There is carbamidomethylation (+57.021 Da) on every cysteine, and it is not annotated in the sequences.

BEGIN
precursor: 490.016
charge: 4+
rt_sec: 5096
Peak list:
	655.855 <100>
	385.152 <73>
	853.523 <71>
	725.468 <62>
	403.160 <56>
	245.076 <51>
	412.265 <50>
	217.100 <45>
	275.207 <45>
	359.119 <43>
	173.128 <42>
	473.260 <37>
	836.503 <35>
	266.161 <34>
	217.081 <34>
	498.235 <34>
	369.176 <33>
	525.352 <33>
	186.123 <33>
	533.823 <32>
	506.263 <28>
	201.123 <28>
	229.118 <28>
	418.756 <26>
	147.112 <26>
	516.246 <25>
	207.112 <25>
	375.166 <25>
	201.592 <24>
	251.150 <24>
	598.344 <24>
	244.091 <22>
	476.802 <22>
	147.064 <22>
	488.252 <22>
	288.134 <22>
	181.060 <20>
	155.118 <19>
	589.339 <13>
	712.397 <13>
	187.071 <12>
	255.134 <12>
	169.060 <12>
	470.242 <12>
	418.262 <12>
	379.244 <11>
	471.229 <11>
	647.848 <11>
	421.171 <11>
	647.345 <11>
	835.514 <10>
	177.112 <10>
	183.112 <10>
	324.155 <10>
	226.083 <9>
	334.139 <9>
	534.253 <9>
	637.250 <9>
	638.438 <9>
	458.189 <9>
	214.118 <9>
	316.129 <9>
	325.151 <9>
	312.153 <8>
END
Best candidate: EGFSLLDENVQSILHKK (0.99)
PTMs: none; Theoretical neutral mass: 1956.0316 Da; Matched intensity: 70%; Bond coverage: 15 of 16; Neutral mass: 1956.035 Da; Residues the ladder does not order: E1-G2
Assigned peaks: 147.112 -> y1 +K, 275.207 -> y2 +K, 412.265 -> y3 +H, 525.352 -> y4 +L, 638.438 -> y5 +I, 725.468 -> y6 +S, 853.523 -> y7 +Q, 476.802 -> y8 2+ +V, 533.823 -> y9 2+ +N, 598.344 -> y10 2+ +E, 655.855 -> y11 2+ +D, 712.397 -> y12 2+ +L, 187.071 -> b2 +EG, 334.139 -> b3 +F, 421.171 -> b4 +S, 534.253 -> b5 +L, 647.345 -> b6 +L, 835.514 -> y7-H2O, 836.503 -> y7-NH3, 418.262 -> y7-H2O 2+, 418.756 -> y7-NH3 2+, 589.339 -> y10-H2O 2+, 169.060 -> b2-H2O, 316.129 -> b3-H2O, 403.160 -> b4-H2O, 516.246 -> b5-H2O, 506.263 -> a5, 173.128 -> int. SL-CO, 183.112 -> int. SL-H2O, 186.123 -> int. NV-CO, 201.123 -> int. SL, 214.118 -> int. NV, 217.081 -> int. DE-CO, 226.083 -> int. EN-H2O, 229.118 -> int. LD, 244.091 -> int. EN, 245.076 -> int. DE, 251.150 -> int. LH, 266.161 -> int. HK, 359.119 -> int. DEN, 379.244 -> int. LHK, 458.189 -> int. DENV

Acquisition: Organisms in this study: Escherichia coli and Bacillus subtilis subsp. subtilis 6051-HGW. Sample conditions: strain: ATCC 6051; material: cells; medium: Bacillus minimal medium with glucose; treatment: glucose-2-13C labeling; dose: 0% 13C2 glucose (natural abundance). The sample was digested using trypsin. The spectra come from Q Exactive Plus, and fragmentation was by HCD.